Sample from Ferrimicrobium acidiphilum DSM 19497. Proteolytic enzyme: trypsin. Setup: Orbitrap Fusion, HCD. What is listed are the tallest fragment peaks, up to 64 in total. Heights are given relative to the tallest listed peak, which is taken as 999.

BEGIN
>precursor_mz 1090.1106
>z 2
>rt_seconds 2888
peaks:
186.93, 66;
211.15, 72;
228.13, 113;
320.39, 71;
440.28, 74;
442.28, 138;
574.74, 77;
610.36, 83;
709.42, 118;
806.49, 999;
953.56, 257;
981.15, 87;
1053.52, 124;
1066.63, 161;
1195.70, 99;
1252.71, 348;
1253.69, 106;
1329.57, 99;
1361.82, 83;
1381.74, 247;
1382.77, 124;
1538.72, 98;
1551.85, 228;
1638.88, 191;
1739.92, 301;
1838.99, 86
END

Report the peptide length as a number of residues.
22 residues.

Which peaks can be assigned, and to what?
  442.28 y4
  709.42 y7 +PGL
  806.49 y8 +P
  953.56 y9 +F
  1066.63 y10 +L
  1195.70 y11 +E
  1252.71 y12 +G
  1381.74 y13 +Q[Deamidated]
  1551.85 y15 +GL
  1638.88 y16 +S
  1739.92 y17 +T
  1838.99 y18 +V
  228.13 b3 +GAV
  440.28 b5 +LV
  610.36 b7-18
  211.15 LP internal

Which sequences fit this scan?
GAVLVTSGLQ[Deamidated]GELFPPGLPVAR [0.98]